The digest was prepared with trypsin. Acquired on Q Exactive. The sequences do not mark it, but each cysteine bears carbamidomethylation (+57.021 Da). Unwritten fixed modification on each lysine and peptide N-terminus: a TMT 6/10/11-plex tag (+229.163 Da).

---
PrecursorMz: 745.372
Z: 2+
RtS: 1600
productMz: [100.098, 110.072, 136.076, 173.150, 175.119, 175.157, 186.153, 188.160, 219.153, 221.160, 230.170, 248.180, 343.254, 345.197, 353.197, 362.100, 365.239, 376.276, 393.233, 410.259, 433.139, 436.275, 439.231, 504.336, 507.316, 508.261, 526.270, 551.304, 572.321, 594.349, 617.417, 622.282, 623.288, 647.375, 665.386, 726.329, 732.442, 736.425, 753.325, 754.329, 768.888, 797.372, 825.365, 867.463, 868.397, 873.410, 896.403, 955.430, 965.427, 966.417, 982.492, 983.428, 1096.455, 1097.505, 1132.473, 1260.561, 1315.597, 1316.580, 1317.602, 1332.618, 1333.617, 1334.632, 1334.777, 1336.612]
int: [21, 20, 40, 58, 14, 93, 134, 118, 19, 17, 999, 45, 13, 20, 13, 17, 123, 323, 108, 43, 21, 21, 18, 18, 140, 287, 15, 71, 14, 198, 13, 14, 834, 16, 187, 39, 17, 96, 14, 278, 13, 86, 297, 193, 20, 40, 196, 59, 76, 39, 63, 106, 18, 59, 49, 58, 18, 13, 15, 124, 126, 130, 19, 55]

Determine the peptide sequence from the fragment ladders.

The precursor ion (m/z 745.372, charge 2+) has a neutral mass of 1488.729 Da.

y-ion ladder, read starting at the C-terminus, from H2O plus a proton (19.018):
y1 376.276: +357.258 = K(+229.16)
y2 507.316: +131.040 = M
y3 594.349: +87.033 = S
y4 665.386: +71.037 = A
y5 736.425: +71.039 = A
y6 867.463: +131.038 = M
y7 982.492: +115.029 = D
End of the y ladder to MH+: 507.24 = perhaps D + Y, or M + M(+15.99), after taking off the terminal +229.16 (order unknown)

With a proton (1.007) as the starting point, the b ladder from the N-terminus reads:
b1 393.233: +392.226 = Y with the terminal +229.16
b2 508.261: +115.028 = D
b3 623.288: +115.027 = D
b4 754.329: +131.041 = M
b5 825.365: +71.036 = A
b6 896.403: +71.038 = A
b7 983.428: +87.025 = S
The gap from the last b ion to the whole peptide (MH+, less water) is 488.30, which corresponds to perhaps K(+229.16) + M (order unknown)

Match: YDDMAASMK, calculated mass 1488.736 Da.

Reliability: near certain
Assigned peaks: 136.08 = imm. Y, 230.17 = whole tag, 362.10 = int DDM, 365.24 = a1, 376.28 = y1, 393.23 = b1, 433.14 = int DDMA, 507.32 = y2, 508.26 = b2, 594.35 = y3, 623.29 = b3, 647.38 = y4-H2O, 665.39 = y4, 726.33 = a4, 736.43 = y5, 754.33 = b4, 797.37 = a5, 825.37 = b5, 867.46 = y6, 896.40 = b6, 965.43 = b7-H2O, 982.49 = y7, 983.43 = b7, 1096.46 = b8-H2O